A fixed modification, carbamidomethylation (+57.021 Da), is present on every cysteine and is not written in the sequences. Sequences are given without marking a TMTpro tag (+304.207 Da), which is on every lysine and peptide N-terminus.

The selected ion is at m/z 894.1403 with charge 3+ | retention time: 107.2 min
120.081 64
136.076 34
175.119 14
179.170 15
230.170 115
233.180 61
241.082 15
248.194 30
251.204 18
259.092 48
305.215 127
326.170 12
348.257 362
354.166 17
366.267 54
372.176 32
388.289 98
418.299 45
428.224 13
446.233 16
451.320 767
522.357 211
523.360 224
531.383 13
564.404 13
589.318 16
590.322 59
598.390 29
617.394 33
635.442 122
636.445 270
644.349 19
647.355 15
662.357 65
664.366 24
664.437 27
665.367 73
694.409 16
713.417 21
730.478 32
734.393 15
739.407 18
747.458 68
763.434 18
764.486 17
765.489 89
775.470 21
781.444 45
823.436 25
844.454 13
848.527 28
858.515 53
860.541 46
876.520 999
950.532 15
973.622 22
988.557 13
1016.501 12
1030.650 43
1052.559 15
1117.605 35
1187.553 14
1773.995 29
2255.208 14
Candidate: LLTDILGIEDYNGDMDFK (high, 99%)
Chemical formula: C108[13C]14H192N22[15N]4O38S | Backbone bonds with an ion: 11 of 17 | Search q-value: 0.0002 | Taxon: Rattus norvegicus
Ion assignments: {"120.081": "imm F", "136.076": "imm Y", "305.215": "tag ion", "418.299": "b(1)", "451.320": "y(1)", "531.383": "b(2)", "598.390": "y(2)", "713.417": "y(3)", "747.458": "b(4)", "844.454": "y(4)", "860.541": "b(5)", "973.622": "b(6)", "1016.501": "y(6)", "1030.650": "b(7)"}

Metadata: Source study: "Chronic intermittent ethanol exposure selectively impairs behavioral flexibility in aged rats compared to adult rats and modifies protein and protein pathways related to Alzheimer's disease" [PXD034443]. The material is from Rattus norvegicus. Conditions of this sample: material: hippocampus; time: young adult (8 weeks old at start); tmt mix: ethanol gavage and water gavage rats; fraction: 6. Peptides were produced with trypsin as the protease. Spectrometer: Q Exactive HF.